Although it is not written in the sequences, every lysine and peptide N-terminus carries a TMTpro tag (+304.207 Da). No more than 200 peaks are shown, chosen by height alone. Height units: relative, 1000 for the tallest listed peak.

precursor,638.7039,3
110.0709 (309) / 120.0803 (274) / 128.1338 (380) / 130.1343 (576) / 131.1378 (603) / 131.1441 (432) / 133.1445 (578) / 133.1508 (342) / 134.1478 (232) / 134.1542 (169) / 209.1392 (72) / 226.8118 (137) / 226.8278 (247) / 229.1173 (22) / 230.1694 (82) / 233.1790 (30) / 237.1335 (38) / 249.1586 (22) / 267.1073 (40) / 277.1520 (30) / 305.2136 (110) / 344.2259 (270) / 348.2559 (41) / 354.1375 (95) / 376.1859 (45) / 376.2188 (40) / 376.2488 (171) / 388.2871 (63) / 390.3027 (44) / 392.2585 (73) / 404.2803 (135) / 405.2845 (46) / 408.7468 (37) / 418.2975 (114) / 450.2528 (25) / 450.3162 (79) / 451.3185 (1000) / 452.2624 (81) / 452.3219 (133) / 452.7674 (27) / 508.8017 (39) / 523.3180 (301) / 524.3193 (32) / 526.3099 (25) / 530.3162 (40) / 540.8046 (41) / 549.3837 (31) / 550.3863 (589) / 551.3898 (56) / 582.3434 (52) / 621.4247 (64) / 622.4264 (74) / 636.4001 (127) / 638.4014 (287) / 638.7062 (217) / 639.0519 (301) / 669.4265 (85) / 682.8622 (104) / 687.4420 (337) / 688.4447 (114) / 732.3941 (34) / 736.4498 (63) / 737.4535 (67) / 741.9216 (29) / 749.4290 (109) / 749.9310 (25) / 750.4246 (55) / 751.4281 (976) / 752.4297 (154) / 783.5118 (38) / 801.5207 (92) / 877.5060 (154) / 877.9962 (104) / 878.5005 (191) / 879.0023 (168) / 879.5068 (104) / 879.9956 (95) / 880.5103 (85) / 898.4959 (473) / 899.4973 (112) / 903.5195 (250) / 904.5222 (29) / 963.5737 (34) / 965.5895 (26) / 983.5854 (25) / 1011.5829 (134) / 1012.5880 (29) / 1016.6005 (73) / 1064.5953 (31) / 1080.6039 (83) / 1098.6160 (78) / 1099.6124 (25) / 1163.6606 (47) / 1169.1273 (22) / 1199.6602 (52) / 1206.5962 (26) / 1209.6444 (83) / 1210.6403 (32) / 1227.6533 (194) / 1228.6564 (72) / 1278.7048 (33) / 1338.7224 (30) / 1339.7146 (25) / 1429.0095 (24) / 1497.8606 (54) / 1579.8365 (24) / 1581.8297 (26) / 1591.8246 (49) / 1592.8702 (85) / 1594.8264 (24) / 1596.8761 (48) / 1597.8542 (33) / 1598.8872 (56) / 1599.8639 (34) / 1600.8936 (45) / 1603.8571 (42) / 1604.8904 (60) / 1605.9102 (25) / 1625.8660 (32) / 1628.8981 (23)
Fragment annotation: 110.0709 Imm-H, 120.0803 Imm-F, 128.1338 reporter, 130.1343 reporter, 131.1378 reporter, 131.1441 reporter, 133.1445 reporter, 133.1508 reporter, 134.1478 reporter, 134.1542 reporter, 209.1392 int. HV-CO, 229.1173 int. ID, 237.1335 int. HV, 267.1073 int. EH, 305.2136 cleaved tag, 344.2259 y3^2, 348.2559 a1, 354.1375 int. SEH, 376.1859 int. FID, 376.2488 b1, 408.7468 y4^2, 451.3185 y1, 452.2624 y5^2, 452.3219 y1+i, 452.7674 y5^2+i, 508.8017 y6^2, 523.3180 b2, 524.3193 b2+i, 550.3863 y2, 551.3898 y2+i, 582.3434 y7^2, 636.4001 b3, 638.7062 prec^3, 682.8622 b9^2, 687.4420 y3, 688.4447 y3+i, 732.3941 b10^2, 751.4281 b4, 752.4297 b4+i, 898.4959 b5, 899.4973 b5+i, 903.5195 y5, 904.5222 y5+i, 983.5854 a6, 1011.5829 b6, 1012.5880 b6+i, 1016.6005 y6, 1080.6039 b7-H2O, 1098.6160 b7, 1099.6124 b7+i, 1163.6606 y7, 1199.6602 a8, 1209.6444 b8-H2O, 1210.6403 b8-H2O+i, 1227.6533 b8, 1228.6564 b8+i, 1278.7048 y8
Rank 1: AFIDFLSEHVK
Match confidence: 0.99
Mods: only the fixed ones
Monoisotopic mass: 1913.0908 Da
Error: -0.5 ppm
Share of listed intensity explained: 72%
Cleavages seen: 10 of 10
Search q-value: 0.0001
Order not shown by the fragments: none

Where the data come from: The protease here was trypsin. The data come from Orbitrap Fusion Lumos.